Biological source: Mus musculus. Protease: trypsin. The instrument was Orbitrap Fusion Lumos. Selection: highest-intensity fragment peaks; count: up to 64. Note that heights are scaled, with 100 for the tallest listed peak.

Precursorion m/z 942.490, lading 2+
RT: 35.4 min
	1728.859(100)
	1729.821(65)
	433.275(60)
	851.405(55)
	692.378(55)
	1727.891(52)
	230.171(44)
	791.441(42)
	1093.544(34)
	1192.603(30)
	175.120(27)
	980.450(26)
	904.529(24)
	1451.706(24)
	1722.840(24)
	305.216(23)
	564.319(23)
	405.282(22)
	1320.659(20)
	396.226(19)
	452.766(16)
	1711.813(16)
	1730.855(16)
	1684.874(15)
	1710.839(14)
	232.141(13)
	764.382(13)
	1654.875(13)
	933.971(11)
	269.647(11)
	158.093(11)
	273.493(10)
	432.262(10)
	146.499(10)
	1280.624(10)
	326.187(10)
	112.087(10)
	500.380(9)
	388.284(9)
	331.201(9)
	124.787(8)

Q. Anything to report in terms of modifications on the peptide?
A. Yes - a TMTpro tag on the N-terminus and carbamidomethylation on C8.

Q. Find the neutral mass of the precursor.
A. From (m/z − 1.00728) × 2 we get 1882.965 Da.

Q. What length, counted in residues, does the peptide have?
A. Number of residues: 14.

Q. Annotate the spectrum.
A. 175.12 y1 | 232.14 y2 | 432.26 y4 | 764.38 y7 | 851.41 y8 | 980.45 y9 | 1093.54 y10 | 1192.60 y11 | 1320.66 y12 | 1451.71 y13 | 433.28 b1 | 564.32 b2 | 692.38 b3 | 791.44 b4 | 904.53 b5 | 1280.62 b8 | 158.09 y1-NH3 | 405.28 a1 | 933.97 prec-NH3²⁺ | 112.09 immonium R-NH3 | 305.22 tag ion

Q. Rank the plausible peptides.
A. [+304.2071]-QMQVLESC[+57.0215]TATVGR 0.99